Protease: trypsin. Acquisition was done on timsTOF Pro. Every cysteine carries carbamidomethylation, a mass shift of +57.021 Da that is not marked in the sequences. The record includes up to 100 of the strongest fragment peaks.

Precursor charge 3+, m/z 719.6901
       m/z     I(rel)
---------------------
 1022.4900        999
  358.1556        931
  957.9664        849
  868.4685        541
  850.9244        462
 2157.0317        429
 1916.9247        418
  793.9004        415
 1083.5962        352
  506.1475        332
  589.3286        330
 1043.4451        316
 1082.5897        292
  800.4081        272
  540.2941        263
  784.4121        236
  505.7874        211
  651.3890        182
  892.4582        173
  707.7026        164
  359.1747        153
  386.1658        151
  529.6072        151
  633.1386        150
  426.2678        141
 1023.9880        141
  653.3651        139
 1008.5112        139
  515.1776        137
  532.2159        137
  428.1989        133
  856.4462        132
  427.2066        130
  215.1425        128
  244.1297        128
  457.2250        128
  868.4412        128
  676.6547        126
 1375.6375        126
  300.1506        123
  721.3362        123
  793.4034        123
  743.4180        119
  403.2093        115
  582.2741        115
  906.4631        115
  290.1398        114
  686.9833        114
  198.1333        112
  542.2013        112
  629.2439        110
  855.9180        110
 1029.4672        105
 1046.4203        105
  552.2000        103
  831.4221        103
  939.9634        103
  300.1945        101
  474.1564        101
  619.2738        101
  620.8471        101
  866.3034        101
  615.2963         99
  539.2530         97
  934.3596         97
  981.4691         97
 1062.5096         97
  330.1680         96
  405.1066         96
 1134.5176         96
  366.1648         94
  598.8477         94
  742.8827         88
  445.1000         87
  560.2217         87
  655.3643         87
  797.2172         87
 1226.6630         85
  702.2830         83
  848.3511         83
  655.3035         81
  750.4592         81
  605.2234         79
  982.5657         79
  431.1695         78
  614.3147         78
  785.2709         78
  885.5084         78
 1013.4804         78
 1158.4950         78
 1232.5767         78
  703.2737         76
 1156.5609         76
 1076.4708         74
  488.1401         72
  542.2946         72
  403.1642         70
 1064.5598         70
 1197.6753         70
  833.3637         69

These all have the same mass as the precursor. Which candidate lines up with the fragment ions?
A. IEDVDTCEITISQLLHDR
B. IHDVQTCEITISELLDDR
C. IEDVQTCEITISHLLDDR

IEDVDTCEITISQLLHDR, choice A.

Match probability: 0.99
Peak identities:
ion	m/z
a2+	215.14
a3+	330.17
b3+	358.16
internal-CEI	403.16
y3+	427.21
b4+	457.23
y4+	540.29
y10-H2O++	589.33
y5+	653.37
b6-H2O+	655.30
y12++	742.88
y13-H2O++	784.41
y13++	793.40
y14++	850.92
y7+	868.47
y16++	957.97
y17-H2O++	1013.48
y17++	1022.49
y9+	1082.59
y9+ isotope	1083.60
b10-H2O+	1158.50